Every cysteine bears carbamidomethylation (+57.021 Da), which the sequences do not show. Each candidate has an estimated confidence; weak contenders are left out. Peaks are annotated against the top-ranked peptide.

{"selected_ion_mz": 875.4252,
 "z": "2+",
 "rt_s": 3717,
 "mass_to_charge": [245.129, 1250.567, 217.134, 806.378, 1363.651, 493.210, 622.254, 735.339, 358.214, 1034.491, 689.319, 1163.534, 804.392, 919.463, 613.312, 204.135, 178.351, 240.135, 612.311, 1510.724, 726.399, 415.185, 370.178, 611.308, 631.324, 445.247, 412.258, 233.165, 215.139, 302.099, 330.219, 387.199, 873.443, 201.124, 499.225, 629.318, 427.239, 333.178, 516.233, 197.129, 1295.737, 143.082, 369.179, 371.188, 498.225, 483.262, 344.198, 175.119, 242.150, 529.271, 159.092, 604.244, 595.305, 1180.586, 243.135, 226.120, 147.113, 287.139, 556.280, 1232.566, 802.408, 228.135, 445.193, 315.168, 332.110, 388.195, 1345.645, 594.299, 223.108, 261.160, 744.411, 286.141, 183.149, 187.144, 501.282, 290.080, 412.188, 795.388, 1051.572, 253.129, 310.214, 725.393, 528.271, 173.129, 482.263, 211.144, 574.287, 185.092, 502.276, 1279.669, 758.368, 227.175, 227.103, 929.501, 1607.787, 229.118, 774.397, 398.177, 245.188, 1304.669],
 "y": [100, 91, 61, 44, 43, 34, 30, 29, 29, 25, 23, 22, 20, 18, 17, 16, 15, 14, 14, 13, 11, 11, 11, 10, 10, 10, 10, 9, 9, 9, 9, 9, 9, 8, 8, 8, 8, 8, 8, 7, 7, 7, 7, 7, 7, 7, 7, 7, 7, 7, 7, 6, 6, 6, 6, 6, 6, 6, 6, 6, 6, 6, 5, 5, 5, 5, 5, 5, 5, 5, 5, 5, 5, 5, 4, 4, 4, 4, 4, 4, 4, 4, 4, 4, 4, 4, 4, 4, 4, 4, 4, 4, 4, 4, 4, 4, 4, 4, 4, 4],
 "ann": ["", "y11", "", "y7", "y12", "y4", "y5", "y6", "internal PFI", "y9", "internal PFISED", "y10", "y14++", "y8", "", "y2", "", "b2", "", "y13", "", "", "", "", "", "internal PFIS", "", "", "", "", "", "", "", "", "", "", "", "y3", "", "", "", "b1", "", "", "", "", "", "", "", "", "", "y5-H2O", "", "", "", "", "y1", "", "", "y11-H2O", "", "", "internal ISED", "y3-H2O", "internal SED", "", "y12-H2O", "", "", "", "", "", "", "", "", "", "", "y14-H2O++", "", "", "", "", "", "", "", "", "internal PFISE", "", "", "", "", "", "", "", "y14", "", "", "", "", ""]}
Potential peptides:
  (carb)-VPFISEDIALECEGK 0.75

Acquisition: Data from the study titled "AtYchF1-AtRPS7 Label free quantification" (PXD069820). The sample under study is from Arabidopsis thaliana. Digestion enzyme: trypsin. MS/MS on Orbitrap Fusion Lumos, fragmentation by HCD.